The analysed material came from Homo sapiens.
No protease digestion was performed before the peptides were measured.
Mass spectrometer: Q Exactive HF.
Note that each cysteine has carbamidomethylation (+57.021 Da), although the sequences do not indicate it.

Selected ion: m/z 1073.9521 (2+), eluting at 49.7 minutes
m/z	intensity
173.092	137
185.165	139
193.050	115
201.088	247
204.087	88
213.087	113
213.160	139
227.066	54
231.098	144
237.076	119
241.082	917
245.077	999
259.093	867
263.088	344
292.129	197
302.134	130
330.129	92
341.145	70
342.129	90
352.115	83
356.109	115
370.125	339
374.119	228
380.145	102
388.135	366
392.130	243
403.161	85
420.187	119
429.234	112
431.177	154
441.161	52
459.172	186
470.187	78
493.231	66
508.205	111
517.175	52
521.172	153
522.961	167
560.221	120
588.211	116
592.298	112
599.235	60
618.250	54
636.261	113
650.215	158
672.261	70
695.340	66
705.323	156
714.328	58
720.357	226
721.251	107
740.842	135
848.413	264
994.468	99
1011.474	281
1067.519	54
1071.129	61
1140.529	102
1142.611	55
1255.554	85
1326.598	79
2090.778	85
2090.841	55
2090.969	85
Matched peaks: 245.077: y2-H2O | 388.135: internal-EEE | 263.088: y2 | 370.125: internal-EEE-H2O | 1011.474: b8 | 848.413: b7 | 392.130: y3 | 374.119: y3-H2O | 720.357: b6 | 459.172: internal-AEEE | 650.215: y5 | 431.177: internal-TAEE | 521.172: y4 | 213.160: b2 | 185.165: a2 | 302.134: internal-TAE | 420.187: internal-YQQ | 429.234: b4 | 592.298: b5 | 508.205: internal-SEYQ | 721.251: y6 | 380.145: internal-SEY | 330.129: internal-AEE | 517.175: internal-EEEE
Best hit: LVSEYQQYQDATAEEEED (prob. 0.99)
Molecular formula: C90H131N21O40
Intensity explained: 48%
Bond coverage: 11 of 17
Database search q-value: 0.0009